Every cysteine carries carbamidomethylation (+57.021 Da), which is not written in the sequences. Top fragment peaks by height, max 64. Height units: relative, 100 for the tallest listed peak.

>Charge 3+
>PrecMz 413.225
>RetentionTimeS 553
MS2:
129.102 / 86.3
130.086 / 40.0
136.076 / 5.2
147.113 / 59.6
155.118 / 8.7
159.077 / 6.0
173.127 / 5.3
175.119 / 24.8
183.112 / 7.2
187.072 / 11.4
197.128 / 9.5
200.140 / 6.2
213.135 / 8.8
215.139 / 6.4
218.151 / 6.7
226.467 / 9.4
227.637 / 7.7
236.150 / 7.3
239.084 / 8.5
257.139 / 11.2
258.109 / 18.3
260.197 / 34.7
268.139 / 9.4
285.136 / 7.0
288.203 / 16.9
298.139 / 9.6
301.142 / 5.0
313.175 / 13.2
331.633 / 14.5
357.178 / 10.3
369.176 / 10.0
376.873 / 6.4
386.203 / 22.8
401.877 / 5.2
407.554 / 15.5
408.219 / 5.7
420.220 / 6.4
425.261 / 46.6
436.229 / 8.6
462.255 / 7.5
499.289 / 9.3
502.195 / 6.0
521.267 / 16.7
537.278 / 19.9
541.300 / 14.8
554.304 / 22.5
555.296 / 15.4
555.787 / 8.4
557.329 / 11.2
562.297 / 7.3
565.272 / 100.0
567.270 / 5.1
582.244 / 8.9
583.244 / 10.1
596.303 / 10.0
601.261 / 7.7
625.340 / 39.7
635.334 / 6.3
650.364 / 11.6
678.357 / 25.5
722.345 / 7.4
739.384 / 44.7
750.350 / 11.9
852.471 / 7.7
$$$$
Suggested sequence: KADAINAEHIR
ID confidence: likely
Next best: KADALNAEHIR - unlikely
Annotated peaks for the leading candidate: {"175.12": "y1", "288.20": "y2", "425.26": "y3", "213.14": "y3++", "554.30": "y4", "625.34": "y5", "313.18": "y5++", "739.38": "y6", "852.47": "y7", "462.26": "y8++", "555.30": "y10++", "200.14": "b2", "386.20": "b4", "499.29": "b5", "537.28": "y4-NH3", "183.11": "b2-NH3", "298.14": "b3-NH3", "369.18": "b4-NH3", "596.30": "b6-NH3", "407.55": "precursor-NH3+++", "258.11": "internal ADA"}

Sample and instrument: Sample details: organism: Mycobacterium smegmatis; material: cell lysate immunoprecipitate; treatment: anti-FLAG pull-down; time: 12 h growth. Digest: trypsin. Spectra were recorded on orbitrap using HCD fragmentation.